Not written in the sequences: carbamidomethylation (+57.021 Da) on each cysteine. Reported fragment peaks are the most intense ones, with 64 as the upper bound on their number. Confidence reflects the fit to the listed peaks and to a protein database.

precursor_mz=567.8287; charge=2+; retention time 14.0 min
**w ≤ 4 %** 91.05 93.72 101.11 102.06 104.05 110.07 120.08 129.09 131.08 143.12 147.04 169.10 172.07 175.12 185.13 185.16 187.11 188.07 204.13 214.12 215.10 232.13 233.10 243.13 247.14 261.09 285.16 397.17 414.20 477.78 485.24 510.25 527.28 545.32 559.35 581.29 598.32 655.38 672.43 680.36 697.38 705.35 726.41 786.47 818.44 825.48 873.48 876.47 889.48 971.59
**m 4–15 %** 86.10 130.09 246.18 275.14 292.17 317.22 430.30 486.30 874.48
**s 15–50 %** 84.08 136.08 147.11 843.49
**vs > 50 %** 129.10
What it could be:
1. YKGNLEIAVK, confident, 99%
Formula: C52H87N13O15 | Calculated monoisotopic mass: 1133.6445 Da | Precursor error: -1.4 ppm | Share of listed intensity explained: 83% | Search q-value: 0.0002 | Protein: Small GTP-binding protein (Cthe_0042, A3DBF4) | Position in protein: 269-278 | Residues the ladder does not order: none
Assignments: y_1-18 = 129.10 | y_8 = 843.49 | Imm-K-17 = 84.08 | Imm-Y = 136.08 | y_1 = 147.11 | Imm-L/I = 86.10 | y_9^2 = 486.30 | y_1-17 = 130.09 | y_3 = 317.22 | b_2 = 292.17 | y_2 = 246.18 | y_4 = 430.30 | b_2-17 = 275.14 | internal-GNLE = 414.20 | y_9-17^2 = 477.78 | b_8 = 889.48 | y_5 = 559.35 | internal-GNL = 285.16 | internal-LE = 243.13 | b_6 = 705.35 | y_6 = 672.43 | y_7 = 786.47 | internal-GN = 172.07 | b_7 = 818.44 | y_8-18 = 825.48 | Imm-K = 101.11 | Imm-E = 102.06 | internal-IA = 185.13 | y_9 = 971.59

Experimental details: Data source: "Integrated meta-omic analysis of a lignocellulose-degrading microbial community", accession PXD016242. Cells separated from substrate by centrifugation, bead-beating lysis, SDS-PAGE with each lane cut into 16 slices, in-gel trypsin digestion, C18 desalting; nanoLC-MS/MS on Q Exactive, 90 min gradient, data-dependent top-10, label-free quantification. Digestion of the proteins employed trypsin. Note that the data were acquired on Q Exactive with HCD fragmentation.